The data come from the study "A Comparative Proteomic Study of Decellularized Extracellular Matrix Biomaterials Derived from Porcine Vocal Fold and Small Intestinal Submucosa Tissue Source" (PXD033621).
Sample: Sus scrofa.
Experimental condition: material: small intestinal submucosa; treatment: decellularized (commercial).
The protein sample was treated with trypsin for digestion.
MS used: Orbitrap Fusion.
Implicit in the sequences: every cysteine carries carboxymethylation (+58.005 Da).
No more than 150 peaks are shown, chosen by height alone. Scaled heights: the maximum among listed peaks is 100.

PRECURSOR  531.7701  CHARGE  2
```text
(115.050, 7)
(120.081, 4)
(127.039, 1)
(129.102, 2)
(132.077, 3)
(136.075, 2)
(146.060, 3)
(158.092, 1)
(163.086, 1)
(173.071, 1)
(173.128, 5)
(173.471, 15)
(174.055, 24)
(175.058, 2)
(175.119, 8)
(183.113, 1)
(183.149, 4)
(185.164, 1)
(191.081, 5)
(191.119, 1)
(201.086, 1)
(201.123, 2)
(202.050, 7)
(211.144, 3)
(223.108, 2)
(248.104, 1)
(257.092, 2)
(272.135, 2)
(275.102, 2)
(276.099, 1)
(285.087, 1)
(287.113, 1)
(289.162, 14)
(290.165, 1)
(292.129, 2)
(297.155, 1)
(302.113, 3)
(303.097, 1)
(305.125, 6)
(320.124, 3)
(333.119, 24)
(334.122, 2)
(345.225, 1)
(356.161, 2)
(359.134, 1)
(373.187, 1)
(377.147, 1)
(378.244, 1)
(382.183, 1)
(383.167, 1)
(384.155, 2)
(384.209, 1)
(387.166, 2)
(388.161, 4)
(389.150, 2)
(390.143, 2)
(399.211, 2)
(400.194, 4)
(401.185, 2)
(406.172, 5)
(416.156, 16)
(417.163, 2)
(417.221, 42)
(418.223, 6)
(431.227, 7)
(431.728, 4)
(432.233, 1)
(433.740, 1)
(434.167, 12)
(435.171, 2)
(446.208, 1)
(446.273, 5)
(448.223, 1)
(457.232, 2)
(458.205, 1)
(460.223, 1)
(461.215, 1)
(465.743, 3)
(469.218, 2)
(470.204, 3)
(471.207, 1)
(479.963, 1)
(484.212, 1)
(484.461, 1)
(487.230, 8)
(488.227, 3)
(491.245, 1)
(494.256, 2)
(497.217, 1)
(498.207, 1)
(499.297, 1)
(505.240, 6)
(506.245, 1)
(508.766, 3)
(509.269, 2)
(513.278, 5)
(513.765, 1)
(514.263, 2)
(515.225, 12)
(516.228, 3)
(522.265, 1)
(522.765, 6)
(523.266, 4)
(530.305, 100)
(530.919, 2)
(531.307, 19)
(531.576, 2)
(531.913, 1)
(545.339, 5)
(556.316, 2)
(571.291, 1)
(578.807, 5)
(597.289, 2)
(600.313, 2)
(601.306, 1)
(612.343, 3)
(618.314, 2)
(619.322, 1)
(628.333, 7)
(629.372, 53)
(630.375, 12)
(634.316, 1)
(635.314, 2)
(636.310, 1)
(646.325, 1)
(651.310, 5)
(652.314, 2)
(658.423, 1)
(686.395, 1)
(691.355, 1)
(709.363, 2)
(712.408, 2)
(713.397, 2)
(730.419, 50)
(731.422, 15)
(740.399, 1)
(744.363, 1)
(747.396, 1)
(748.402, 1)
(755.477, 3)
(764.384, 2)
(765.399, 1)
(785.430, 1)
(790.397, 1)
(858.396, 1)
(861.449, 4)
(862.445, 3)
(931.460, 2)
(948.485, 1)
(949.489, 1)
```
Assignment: GGW[+31.9898]TVIQNR - 90%
Formula: C45H71N15O15 | Calculated monoisotopic mass: 1061.5254 Da | Explained intensity: 49% | Backbone bonds with an ion: 6 of 8
Annotation: y5 = 629.372; y6 = 730.419; y3 = 417.221; b3 = 333.119; b4-H2O = 416.156; y6 isotope = 731.422; y2 = 289.162; b5-H2O = 515.225; y5 isotope = 630.375; b4 = 434.167; y1 = 175.119; b2 = 115.050; a3 = 305.125; p-H2O 2+ = 522.765; y3 isotope = 418.223; TV-CO internal = 173.128; a4 = 406.172; y4-NH3 = 513.278; y3-NH3 = 400.194; p-H2O 2+ isotope = 523.266; W[+31.9898]T internal = 320.124; W[+31.9898]T-H2O internal = 302.113; y7-H2O 2+ = 465.743; b5-H2O isotope = 516.228; y5-NH3 = 612.343; b4-H2O isotope = 417.163; y6-NH3 = 713.397; y2-NH3 = 272.135; b3 isotope = 334.122; y3-H2O = 399.211; TV internal = 201.123; y7-NH3 = 931.460; W[+31.9898]T-CO internal = 292.129; y6-H2O = 712.408; y8-H2O 2+ = 494.256; b4 isotope = 435.171; GW[+31.9898]T-H2O internal = 359.134; y7 = 948.485; GW[+31.9898]-CO internal = 248.104; GW[+31.9898]T internal = 377.147; GW[+31.9898] internal = 276.099; b6 = 646.325; y2 isotope = 290.165; TV-H2O internal = 183.113; y7 isotope = 949.489; y1-NH3 = 158.092